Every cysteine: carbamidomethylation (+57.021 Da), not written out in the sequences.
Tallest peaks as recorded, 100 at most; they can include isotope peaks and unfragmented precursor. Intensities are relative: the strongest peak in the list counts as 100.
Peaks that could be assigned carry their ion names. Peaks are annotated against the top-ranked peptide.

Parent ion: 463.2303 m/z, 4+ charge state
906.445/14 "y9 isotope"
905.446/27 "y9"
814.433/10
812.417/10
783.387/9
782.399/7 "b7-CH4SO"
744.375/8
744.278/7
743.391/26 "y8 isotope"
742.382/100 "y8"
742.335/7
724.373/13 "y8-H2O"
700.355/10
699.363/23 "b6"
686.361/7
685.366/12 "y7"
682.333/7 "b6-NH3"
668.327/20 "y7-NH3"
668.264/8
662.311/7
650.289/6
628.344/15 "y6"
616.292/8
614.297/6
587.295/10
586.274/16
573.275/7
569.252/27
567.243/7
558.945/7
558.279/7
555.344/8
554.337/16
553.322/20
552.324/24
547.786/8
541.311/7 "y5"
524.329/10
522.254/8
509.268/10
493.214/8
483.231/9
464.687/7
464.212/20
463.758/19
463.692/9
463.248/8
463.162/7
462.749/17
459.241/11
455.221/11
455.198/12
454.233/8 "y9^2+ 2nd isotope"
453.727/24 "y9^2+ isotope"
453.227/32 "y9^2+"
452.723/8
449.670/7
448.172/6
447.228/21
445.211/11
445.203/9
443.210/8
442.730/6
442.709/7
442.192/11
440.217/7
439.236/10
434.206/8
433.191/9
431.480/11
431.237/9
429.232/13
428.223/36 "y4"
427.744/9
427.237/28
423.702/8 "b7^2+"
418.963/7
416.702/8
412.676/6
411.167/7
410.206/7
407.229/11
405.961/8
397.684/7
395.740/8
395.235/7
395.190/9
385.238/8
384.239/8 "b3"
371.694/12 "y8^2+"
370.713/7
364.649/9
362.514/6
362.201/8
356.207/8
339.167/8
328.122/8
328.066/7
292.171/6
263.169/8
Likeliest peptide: LNRPSMM(+15.99)VYGGSIHSGK (0.95)
Modifications: oxidation on M7 | Elemental formula: C78H128N24O24S2 | Theoretical neutral mass: 1848.8975 Da | Order not shown by the fragments: L1-R3, P4-M6, H14-K17

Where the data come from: The specimen is from Flavobacterium sp. F52. Sample conditions: material: whole cells; medium: minimal A medium with glucose. Proteins were cut into peptides with trypsin. The data come from Orbitrap Fusion.